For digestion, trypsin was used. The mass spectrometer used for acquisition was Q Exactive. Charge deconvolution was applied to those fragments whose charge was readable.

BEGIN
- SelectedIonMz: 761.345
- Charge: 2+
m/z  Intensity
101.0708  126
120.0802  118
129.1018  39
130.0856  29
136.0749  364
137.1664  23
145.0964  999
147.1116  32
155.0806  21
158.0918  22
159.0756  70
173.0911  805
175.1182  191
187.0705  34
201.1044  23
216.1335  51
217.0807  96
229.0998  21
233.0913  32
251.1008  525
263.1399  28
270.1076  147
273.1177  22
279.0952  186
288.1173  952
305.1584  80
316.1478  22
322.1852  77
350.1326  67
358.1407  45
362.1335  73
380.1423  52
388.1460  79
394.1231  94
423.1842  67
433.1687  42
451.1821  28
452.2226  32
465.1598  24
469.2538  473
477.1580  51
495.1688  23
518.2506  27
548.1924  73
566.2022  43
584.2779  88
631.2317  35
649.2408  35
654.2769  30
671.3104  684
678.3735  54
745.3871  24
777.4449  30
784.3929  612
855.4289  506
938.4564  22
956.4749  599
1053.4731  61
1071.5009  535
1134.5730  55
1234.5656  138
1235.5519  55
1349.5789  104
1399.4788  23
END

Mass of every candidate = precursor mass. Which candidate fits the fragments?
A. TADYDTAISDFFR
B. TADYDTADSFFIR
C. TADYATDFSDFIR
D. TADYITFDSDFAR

A - TADYDTAISDFFR. b and y ions with a match: 15 for A, 11 for B, 8 for C and 7 for D.

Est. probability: 0.99
Fragment ions: a2+ at 145.0964, b3+ at 288.1173, b2+ at 173.0911, y5+ at 671.3104, y6+ at 784.3929, y8+ at 956.4749, y9+ at 1071.5009, internal DY-CO at 251.1008, y7+ at 855.4289, y3+ at 469.2538, Imm-Y at 136.0749, y1+ at 175.1182, internal DY at 279.0952, b3-H2O+ at 270.1076, y10+ at 1234.5656, Imm-F at 120.0802, y11+ at 1349.5789, internal DT at 217.0807, internal DYD at 394.1231, y4+ at 584.2779, y2-NH3+ at 305.1584, y2+ at 322.1852, b5-H2O+ at 548.1924, internal YDT-H2O at 362.1335, internal AD-CO at 159.0756, internal ADY at 350.1326, a4+ at 423.1842, internal YDT at 380.1423, b5+ at 566.2022, b4-H2O+ at 433.1687, b6-H2O+ at 649.2408, internal AD at 187.0705, y3-NH3+ at 452.2226, y5-NH3+ at 654.2769, b4+ at 451.1821, internal ADYD at 465.1598, internal DYDT at 495.1688, y1-NH3+ at 158.0918, internal ISD at 316.1478, b2-H2O+ at 155.0806